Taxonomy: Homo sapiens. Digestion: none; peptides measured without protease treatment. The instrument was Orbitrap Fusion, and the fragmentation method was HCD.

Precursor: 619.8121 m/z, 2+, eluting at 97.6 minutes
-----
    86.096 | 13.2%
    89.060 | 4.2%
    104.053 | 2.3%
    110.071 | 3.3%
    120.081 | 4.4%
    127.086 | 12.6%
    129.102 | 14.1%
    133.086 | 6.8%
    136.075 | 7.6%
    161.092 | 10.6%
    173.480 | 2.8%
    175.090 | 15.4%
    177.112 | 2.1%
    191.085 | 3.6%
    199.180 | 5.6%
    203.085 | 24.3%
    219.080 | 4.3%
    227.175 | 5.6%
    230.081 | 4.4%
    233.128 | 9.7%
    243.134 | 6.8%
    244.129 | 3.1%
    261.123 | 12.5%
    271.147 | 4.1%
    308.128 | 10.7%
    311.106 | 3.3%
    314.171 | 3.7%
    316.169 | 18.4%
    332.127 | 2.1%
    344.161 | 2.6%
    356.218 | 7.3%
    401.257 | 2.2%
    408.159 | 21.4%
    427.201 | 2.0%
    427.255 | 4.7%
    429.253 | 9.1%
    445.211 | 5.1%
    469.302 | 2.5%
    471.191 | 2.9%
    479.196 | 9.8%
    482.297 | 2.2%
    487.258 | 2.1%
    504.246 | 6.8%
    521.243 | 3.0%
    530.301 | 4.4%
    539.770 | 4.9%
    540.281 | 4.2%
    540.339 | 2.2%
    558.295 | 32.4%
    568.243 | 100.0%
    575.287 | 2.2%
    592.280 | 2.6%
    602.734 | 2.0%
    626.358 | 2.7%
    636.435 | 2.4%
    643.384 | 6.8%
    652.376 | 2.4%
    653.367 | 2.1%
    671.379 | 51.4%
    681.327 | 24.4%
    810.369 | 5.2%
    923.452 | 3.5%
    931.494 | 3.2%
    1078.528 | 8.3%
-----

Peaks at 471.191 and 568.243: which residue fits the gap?
It works out to 97.052, which fits proline (P) (residue mass 97.053).

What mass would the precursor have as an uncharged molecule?
1237.610 Da, which is the difference m/z − 1.00728 multiplied by 2.

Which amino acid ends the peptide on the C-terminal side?
Alanine, i.e. A.

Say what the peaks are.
{"161.092": "y2+ +AA", "308.128": "y3+ +M[Oxidation]", "471.191": "y4+ +Y", "568.243": "y5+ +P", "681.327": "y6+ +I", "810.369": "y7+ +E", "923.452": "y8+ +L", "203.085": "b2+ +AM", "316.169": "b3+ +L", "429.253": "b4+ +L", "558.295": "b5+ +E", "671.379": "b6+ +I", "931.494": "b8+ +PY", "1078.528": "b9+ +M[Oxidation]", "244.129": "y3-CH4SO+", "504.246": "y5-CH4SO+", "540.281": "b5-H2O+", "653.367": "b6-H2O+", "175.090": "a2+", "401.257": "a4+", "530.301": "a5+", "643.384": "a6+", "191.085": "internal M[Oxidation]A-CO", "199.180": "internal LL-CO", "219.080": "internal M[Oxidation]A", "227.175": "internal LL", "233.128": "internal PY-CO", "243.134": "internal LE", "261.123": "internal PY", "311.106": "internal YM[Oxidation]", "356.218": "internal LLE", "408.159": "internal PYM[Oxidation]", "469.302": "internal LLEI", "479.196": "internal PYM[Oxidation]A", "487.258": "internal MLLE", "521.243": "internal IPYM[Oxidation]", "86.096": "immonium L/I", "104.053": "immonium M", "136.075": "immonium Y"}

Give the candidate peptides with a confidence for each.
AMLLEIPYM[Oxidation]AA (very high, 99%)